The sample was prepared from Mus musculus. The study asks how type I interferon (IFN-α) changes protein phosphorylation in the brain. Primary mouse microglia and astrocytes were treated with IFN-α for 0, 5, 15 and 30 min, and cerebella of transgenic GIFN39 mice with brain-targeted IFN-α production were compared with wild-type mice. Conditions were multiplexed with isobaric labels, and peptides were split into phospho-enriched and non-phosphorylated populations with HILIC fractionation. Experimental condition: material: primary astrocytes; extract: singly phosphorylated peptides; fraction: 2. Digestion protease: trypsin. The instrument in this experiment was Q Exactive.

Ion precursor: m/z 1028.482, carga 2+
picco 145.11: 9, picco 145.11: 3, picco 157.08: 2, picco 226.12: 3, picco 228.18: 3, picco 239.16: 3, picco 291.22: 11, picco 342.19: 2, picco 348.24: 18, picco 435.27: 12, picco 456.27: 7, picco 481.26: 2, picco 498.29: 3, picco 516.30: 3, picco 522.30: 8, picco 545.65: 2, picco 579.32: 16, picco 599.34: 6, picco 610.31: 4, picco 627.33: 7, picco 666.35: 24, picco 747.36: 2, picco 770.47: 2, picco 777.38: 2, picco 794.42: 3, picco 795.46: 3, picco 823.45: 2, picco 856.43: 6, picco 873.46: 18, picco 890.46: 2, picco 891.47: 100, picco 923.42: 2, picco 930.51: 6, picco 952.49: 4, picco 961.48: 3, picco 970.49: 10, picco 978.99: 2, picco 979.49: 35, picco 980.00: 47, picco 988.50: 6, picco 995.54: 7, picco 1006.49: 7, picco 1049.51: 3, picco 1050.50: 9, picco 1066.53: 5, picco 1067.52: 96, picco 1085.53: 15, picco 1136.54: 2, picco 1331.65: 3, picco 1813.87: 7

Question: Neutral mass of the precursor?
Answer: 2054.949 Da; that is (m/z − 1.00728) times 2.

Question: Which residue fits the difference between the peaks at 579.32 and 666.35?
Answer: Observed 87.03, residue mass 87.03, matched to serine (S).

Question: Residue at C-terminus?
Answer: K, that is, lysine.

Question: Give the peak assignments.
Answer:
y1 +K(+144.10) 291.22
y2 +G 348.24
y3 +S 435.27
y4 +S 522.30
y5 +G 579.32
y6 +S 666.35
y7 +Q 794.42
y8 +P 891.47
y9 +D 1006.49
y12 +PVE 1331.65
y7-NH3 777.38
y8-H2O 873.46
b3-H3PO4 342.19
b4-H3PO4 498.29
b5-H3PO4 627.33
b7-H3PO4 823.45
b8-H3PO4 952.49
b9-H3PO4 1067.52
prec-H3PO4^2 979.49
internal-PQ 226.12
cleaved tag 145.11
prec-H3PO4^2 isotope 980.00

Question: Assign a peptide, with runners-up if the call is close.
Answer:
1. (+144.10)-AGS(+79.97)REPVEDPQSGSSGK(+144.10) (0.99)

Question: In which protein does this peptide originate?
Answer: Leucine-rich repeat flightless-interacting protein 1 (Lrrfip1, Q3UZ39), residues 612 to 628.

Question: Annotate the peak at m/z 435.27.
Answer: At m/z 435.27 the ion is y3, which denotes the last 3 residues (SGK), charge 1+.